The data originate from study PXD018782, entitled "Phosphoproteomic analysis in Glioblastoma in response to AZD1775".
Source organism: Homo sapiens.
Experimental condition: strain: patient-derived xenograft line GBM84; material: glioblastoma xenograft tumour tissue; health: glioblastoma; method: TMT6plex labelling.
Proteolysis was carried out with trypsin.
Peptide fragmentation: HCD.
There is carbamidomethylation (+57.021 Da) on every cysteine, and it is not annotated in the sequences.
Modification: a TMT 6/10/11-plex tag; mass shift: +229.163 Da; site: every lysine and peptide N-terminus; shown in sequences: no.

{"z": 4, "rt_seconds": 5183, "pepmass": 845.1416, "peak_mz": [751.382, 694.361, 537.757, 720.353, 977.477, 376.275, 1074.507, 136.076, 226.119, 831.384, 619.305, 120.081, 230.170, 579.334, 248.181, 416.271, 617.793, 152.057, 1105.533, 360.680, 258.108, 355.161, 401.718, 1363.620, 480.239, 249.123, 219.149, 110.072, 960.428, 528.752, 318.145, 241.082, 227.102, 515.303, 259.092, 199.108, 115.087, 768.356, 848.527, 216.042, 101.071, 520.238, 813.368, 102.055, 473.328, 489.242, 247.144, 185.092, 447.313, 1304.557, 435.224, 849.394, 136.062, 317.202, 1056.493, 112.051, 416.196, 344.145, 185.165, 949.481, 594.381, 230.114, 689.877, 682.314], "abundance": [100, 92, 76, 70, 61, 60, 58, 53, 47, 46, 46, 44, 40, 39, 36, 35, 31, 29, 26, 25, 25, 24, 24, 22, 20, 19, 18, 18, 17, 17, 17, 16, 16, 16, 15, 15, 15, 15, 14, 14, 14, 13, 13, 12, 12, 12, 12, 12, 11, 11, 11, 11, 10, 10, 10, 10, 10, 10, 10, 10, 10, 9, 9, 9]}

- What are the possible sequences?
  SVYDGPEQEEYSTFVIDDPQETY(ph)K - high, 99%

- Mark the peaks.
  101.071 is imm. Q | 102.055 is imm. E | 120.081 is imm. F | 136.076 is imm. Y | 199.108 is int. PE-CO | 216.042 is imm. Y(ph) | 219.149 is int. FV-CO | 226.119 is int. PQ | 227.102 is int. PE | 230.114 is int. EQ-CO | 230.170 is cleaved tag | 241.082 is int. EE-H2O | 247.144 is int. FV | 249.123 is int. TF | 258.108 is int. EQ | 259.092 is int. EE | 317.202 is b1 | 344.145 is int. IDD | 355.161 is int. PEQ | 360.680 is y3++ | 376.275 is y1 | 416.196 is y4-H2O++ | 416.271 is b2 | 435.224 is int. STFV | 528.752 is y6-H2O++ | 537.757 is y6++ | 579.334 is b3 | 619.305 is y2 | 694.361 is b4 | 720.353 is y3 | 751.382 is b5 | 831.384 is y4-H2O | 849.394 is y4 | 949.481 is a7 | 960.428 is y5-NH3 | 977.477 is b7 | 1056.493 is y6-H2O | 1074.507 is y6 | 1105.533 is b8 | 1304.557 is y8 | 1363.620 is b10